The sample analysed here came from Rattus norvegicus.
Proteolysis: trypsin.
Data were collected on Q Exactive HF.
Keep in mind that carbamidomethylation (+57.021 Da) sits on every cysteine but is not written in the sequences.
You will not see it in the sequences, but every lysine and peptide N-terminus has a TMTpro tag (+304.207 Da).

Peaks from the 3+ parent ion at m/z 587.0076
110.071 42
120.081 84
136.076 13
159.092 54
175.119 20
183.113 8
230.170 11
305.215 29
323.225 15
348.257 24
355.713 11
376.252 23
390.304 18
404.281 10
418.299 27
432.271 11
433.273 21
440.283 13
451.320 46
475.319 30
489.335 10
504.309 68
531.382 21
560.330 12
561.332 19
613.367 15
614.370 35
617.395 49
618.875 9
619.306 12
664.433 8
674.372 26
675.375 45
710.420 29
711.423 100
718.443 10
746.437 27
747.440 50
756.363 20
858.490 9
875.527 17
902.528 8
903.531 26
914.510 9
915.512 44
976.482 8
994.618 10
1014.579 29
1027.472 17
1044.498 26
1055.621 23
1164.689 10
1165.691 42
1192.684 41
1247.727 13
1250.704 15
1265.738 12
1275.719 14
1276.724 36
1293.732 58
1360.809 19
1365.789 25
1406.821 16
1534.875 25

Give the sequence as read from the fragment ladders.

The neutral mass is 1758.001 Da for the 3+ precursor at m/z 587.0076.

y ions read from the C-terminal end; the starting point is water plus a proton (19.018):
y1 175.119: +156.101 = R
y 613.367: +438.248 = an unassigned stretch
y 710.420: +97.053 = P
y 914.510: +204.090 = possibly F + G (order not shown)
Whole peptide (MH+) minus the last y ion: 844.50 = an unassigned stretch

b ladder (N-terminus first), start = proton (1.007):
b1 376.252: +375.245 = A with the terminal +304.21
b2 504.309: +128.057 = Q
b3 617.395: +113.086 = L/I
b4 746.437: +129.042 = E
b 902.528: +156.091 = possibly R, or G + V (order not shown)

Joining the ladders at b 746.437 and y 914.510: 99.07 = V
Joining the ladders at b 902.528 and y 914.510: 57.02 = G
Joining the ladders at b 902.528 and y 710.420: 147.07 = F

Together the steps give AQLEVGFP(438.248 Da)R, with each open stretch written as its mass. I and L are not distinguished.

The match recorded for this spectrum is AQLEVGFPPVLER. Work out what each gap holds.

438.248 Da is PVLE, whose residues add up to 438.248.
The peptide's calculated mass is 1758.000 Da.

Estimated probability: 0.99
What each peak is:
120.08,imm. F
175.12,y1
305.22,cleaved tag
348.26,a1
355.71,y6^2
376.25,b1
504.31,b2
613.37,y5
617.40,b3
710.42,y6
718.44,a4
746.44,b4
902.53,b6
914.51,y8